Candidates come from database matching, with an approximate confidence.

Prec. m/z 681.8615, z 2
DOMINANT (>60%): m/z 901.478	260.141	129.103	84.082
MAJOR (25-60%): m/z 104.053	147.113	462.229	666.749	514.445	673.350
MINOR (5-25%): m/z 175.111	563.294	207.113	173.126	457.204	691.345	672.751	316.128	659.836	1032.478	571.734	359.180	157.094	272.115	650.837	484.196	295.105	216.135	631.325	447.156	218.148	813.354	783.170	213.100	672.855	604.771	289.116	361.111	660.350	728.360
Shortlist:
1. TTMKPLMDNIAK (confidence 0.99)
Modifications: none; Chemical formula: C58H103N15O18S2; Calculated mass: 1361.7047 Da; Precursor error: +2.8 ppm; Cleavages seen: 6 of 11; Measured neutral mass: 1361.708 Da; Order not shown by the fragments: T2-K4, P5-L6, M7-N9
Assigned peaks:
147.113  y1
218.148  y2
691.345  y6
901.478  y8
631.325  y11^2
462.229  b4
1032.478  b9
129.103  y1-18
316.128  b3-18
672.855  prec-18^2
673.350  prec-17^2
104.053  imm. M

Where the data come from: Sample species: Haloferax mediterranei ATCC 33500. Recorded for this sample: strain: R-4 (ATCC 33500); material: membrane fraction (detergent micelles); genotype: wild type; treatment: anaerobic with 50 mM nitrate (denitrifying); time: 6 days anaerobic incubation; medium: 20% salt water with 0.5% yeast extract; extract: Triton X-100 solubilised membrane proteins; method: reversed-phase peptide LC, positive ESI QTOF, Auto MS/MS. Protein cleavage by trypsin. MS2 fragmentation method: CID.